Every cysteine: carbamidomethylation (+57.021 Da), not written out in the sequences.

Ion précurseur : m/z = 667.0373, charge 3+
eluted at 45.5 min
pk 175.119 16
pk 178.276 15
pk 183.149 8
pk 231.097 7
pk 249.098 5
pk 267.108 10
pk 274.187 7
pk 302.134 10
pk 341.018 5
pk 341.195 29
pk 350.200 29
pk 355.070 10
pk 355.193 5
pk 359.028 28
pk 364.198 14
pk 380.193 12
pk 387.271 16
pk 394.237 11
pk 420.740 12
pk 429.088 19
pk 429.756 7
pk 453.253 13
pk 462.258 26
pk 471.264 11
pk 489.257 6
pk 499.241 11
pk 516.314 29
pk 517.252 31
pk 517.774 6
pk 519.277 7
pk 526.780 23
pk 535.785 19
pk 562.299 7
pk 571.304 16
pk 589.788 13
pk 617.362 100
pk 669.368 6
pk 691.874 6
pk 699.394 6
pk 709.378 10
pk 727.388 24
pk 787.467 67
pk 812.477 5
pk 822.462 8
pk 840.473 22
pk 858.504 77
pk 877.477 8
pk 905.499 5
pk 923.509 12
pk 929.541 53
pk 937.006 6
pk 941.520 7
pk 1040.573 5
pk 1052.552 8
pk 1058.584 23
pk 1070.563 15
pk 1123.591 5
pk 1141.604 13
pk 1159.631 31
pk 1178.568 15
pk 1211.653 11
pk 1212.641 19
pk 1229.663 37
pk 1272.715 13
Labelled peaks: 175.119 = y1, 274.187 = y2, 387.271 = y3, 516.314 = y4, 617.362 = y5, 787.467 = y6, 394.237 = y6 2+, 858.504 = y7, 429.756 = y7 2+, 929.541 = y8, 1058.584 = y9, 1159.631 = y10, 1272.715 = y11, 267.108 = b2, 380.193 = b3, 517.252 = b4, 727.388 = b6, 364.198 = b6 2+, 840.473 = b7, 420.740 = b7 2+, 941.520 = b8, 471.264 = b8 2+, 1070.563 = b9, 535.785 = b9 2+, 1141.604 = b10, 571.304 = b10 2+, 1212.641 = b11, 691.874 = b12 2+, 1040.573 = y9-H2O, 249.098 = b2-H2O, 499.241 = b4-H2O, 709.378 = b6-H2O, 355.193 = b6-H2O 2+, 822.462 = b7-H2O, 923.509 = b8-H2O, 462.258 = b8-H2O 2+, 1052.552 = b9-H2O, 526.780 = b9-H2O 2+, 1123.591 = b10-H2O, 562.299 = b10-H2O 2+, 489.257 = a4, 699.394 = a6, 812.477 = a7, 231.097 = int. TE, 302.134 = int. TEA
Assignment: EHIHPIITEAAK(ac)TELVR - 90%
Calculated mass: 1998.0898 Da; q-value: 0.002

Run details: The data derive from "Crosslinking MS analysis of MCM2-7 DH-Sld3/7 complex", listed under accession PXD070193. Species sampled: Saccharomyces cerevisiae. Crosslinking mass spectrometry was used to check the 3D organisation of the phosphorylated MCM2-7 double hexamer bound to Sld3-Sld7, especially the flexible Sld3/7 regions, in support of cryo-EM models. A single BS3-crosslinked preparation was digested and fractionated by size exclusion chromatography, and each fraction was analysed by LC-MS/MS, with some fractions injected twice. Sample conditions: run type: fraction series; material: purified MCM2-7 double hexamer-Sld3/Sld7 protein complex; treatment: BS3 crosslinking; dose: 5 mM BS3; extract: tryptic peptides, size exclusion enriched crosslinked peptides; fraction: SEC fraction 9. Digestion of the proteins employed trypsin. Mass spectrometer used: Orbitrap Fusion Lumos.